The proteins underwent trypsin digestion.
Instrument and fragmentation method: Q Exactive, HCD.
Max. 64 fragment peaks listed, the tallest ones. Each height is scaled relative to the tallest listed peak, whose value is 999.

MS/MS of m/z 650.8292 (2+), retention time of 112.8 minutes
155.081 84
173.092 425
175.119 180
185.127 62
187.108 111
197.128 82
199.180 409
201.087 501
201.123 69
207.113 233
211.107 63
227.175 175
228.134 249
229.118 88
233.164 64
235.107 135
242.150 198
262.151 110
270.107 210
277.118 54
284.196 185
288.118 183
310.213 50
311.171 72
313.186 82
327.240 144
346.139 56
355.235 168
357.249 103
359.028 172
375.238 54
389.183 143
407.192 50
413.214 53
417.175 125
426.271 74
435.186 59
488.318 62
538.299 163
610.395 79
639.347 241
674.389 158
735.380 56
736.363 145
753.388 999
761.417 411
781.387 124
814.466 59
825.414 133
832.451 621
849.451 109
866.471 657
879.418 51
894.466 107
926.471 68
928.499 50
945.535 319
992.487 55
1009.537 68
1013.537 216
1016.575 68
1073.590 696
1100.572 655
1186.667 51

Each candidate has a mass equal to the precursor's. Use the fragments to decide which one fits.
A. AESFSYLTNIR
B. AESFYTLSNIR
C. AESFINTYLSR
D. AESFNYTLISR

It's C: AESFINTYLSR. How many b and y ions match? 7 for A, 7 for B, 12 for C and 10 for D.

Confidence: near certain
Peaks accounted for: y6+ 753.39, y7+ 866.47, y9+ 1100.57, b2+ 201.09, a2+ 173.09, internal IN 228.13, y5+ 639.35, internal SF-CO 207.11, y8+ 1013.54, b3-H2O+ 270.11, b3+ 288.12, y1+ 175.12, y4+ 538.30, y6-NH3+ 736.36, internal SF 235.11, b4-H2O+ 417.18, y2+ 262.15, y7-NH3+ 849.45, y5-H2O++ 311.17, internal LS 201.12, b4+ 435.19, y6-H2O+ 735.38, y3+ 375.24, a4+ 407.19